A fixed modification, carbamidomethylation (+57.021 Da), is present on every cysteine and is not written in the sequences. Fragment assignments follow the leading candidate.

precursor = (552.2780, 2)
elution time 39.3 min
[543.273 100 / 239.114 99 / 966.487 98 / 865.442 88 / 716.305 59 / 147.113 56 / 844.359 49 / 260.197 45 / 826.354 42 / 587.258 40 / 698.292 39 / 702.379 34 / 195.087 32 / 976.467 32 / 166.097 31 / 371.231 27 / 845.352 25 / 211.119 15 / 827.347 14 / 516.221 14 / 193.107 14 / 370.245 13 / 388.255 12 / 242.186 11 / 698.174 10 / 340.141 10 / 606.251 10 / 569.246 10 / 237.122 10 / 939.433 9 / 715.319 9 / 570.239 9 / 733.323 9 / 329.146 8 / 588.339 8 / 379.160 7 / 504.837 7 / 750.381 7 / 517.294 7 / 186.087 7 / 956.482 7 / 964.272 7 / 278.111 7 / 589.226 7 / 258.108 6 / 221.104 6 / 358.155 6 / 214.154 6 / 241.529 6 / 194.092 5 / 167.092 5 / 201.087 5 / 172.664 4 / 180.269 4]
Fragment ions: 543.273 is precursor-H2O^2 | 239.114 is b2 | 966.487 is y8 | 865.442 is y7 | 716.305 is b6 | 147.113 is y1 | 844.359 is b7 | 260.197 is y2 | 826.354 is b7-H2O | 587.258 is b5 | 698.292 is b6-H2O | 702.379 is y6 | 371.231 is y3-NH3 | 211.119 is a2 | 516.221 is b4 | 370.245 is y3-H2O | 388.255 is y3 | 242.186 is y2-H2O | 569.246 is b5-H2O | 939.433 is b8-H2O | 329.146 is internal-AEQ | 588.339 is y5 | 379.160 is internal-TYN | 517.294 is y4 | 186.087 is internal-NA | 278.111 is internal-YN | 258.108 is internal-EQ | 221.104 is b2-H2O | 201.087 is internal-AE
Candidate sequences:
* HTYNAEQLK (prob. 0.99)
Modified residues: none; Theoretical neutral mass: 1102.5407 Da; Error: +0.7 ppm; Share of listed intensity explained: 76%; Backbone bonds with an ion: 8 of 8; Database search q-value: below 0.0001; Neutral mass: 1102.541 Da

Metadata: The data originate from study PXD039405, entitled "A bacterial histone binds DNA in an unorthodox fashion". Protein digestion was performed with trypsin. Fragmented using HCD.